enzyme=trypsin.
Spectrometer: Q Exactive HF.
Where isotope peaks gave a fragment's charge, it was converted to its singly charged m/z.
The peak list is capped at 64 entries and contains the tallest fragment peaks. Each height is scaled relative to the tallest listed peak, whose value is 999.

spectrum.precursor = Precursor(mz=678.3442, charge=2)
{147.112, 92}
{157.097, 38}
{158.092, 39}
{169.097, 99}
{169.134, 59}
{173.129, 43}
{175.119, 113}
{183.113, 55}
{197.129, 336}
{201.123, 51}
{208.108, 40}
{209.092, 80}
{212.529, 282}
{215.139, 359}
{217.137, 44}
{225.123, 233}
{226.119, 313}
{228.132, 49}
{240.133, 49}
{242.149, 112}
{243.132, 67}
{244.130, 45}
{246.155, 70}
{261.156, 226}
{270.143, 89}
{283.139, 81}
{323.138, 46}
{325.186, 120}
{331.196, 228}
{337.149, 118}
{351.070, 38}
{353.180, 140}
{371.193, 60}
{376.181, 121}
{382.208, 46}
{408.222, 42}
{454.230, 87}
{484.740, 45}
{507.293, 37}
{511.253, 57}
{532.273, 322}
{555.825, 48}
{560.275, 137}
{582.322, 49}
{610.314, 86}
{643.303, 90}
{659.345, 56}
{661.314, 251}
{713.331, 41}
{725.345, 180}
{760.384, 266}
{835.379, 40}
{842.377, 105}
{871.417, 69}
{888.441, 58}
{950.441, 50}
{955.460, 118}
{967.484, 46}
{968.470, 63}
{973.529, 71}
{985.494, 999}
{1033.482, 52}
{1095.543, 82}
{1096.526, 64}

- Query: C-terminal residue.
  K = lysine.

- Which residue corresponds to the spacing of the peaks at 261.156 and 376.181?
  Peak-to-peak difference 115.025; matches aspartate (D), residue mass 115.027.

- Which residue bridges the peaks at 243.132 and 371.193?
  A residue mass of 128.059, that of glutamine (Q), matches the observed gap of 128.061.

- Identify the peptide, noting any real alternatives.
  ELQPQVEGVDNK (prob. 99%)

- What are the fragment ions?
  [(147.11, "y1"), (157.10, "int(GV)"), (215.14, "a2"), (225.12, "b2-H2O"), (226.12, "int(QP)"), (228.13, "int(QV)"), (242.15, "int(LQ)"), (243.13, "b2"), (244.13, "y2-NH3"), (261.16, "y2"), (325.19, "int(PQV)"), (353.18, "b3-H2O"), (371.19, "b3"), (376.18, "y3"), (454.23, "int(PQVE)"), (484.74, "y9-NH3^2"), (511.25, "int(PQVEG)"), (532.27, "y5"), (643.30, "y6-H2O"), (661.31, "y6"), (760.38, "y7"), (871.42, "y8-NH3"), (888.44, "y8"), (967.48, "y9-H2O"), (968.47, "y9-NH3"), (985.49, "y9"), (1095.54, "b10"), (1096.53, "y10-NH3")]